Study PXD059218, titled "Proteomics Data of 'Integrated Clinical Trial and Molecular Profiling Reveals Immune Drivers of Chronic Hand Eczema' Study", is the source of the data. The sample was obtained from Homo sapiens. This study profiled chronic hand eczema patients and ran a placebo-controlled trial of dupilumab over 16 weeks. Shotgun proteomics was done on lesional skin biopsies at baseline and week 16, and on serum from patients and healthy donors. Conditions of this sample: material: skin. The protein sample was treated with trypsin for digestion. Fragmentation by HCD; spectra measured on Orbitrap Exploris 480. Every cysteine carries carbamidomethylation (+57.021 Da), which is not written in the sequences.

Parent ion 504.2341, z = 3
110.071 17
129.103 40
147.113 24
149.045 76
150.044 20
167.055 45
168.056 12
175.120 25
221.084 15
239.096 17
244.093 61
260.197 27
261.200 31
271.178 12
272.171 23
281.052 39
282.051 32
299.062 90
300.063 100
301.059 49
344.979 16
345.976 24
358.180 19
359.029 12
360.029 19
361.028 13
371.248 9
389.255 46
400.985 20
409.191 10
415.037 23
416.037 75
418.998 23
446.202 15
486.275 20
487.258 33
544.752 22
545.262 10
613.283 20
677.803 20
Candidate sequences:
#1 GVEHEASRDEEPR, probability 90%
Modifications: none | Elemental formula: C60H95N21O25 | Calculated monoisotopic mass: 1509.6808 Da | Share of listed intensity explained: 15% | Bonds covered: 5 of 12 | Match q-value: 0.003 | Taxon: Homo sapiens | Cleavage: one end was not made by the enzyme | Order not shown by the fragments: G1-V2, E5-E11
Fragment assignments:
110.07 H immonium
129.10 a2
175.12 y1
272.17 y2
409.19 y10^3
544.75 y9^2
613.28 y10^2
677.80 y11^2